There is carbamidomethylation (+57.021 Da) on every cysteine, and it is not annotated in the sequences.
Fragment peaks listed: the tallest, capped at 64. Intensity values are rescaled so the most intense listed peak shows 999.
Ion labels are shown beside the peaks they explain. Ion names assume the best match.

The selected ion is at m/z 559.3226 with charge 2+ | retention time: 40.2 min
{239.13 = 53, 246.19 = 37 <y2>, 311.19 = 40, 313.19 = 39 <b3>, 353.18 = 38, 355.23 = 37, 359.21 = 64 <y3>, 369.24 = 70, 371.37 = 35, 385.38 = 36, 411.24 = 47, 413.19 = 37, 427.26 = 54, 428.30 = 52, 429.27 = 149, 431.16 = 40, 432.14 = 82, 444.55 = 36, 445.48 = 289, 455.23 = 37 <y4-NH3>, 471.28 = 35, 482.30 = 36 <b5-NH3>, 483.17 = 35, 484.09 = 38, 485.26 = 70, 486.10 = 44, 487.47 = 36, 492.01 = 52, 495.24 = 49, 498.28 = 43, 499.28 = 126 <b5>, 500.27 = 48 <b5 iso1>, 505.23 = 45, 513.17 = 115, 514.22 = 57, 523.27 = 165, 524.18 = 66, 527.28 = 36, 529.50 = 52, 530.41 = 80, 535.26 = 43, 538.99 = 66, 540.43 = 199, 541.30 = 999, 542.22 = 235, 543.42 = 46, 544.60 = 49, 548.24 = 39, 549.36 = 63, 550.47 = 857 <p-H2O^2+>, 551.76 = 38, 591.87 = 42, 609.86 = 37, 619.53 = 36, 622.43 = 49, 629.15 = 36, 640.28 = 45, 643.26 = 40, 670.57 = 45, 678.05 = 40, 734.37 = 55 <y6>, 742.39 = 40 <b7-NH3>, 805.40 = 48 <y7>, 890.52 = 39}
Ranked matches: {"QALADFLLAR": 0.98}
Modified residues: none; Precursor mass error: +1.3 ppm; Intensity explained: 24%; Cleavages seen: 5 of 9; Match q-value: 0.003; Residues whose order the peaks leave open: Q1-L3, F6-L7, A9-R10

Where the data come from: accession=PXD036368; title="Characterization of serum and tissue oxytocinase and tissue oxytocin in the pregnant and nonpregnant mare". Species sampled: Equus caballus. Enzyme: trypsin. The mass spectrometer was Orbitrap Fusion. MS2 resolution: low (0.5 m/z tolerance).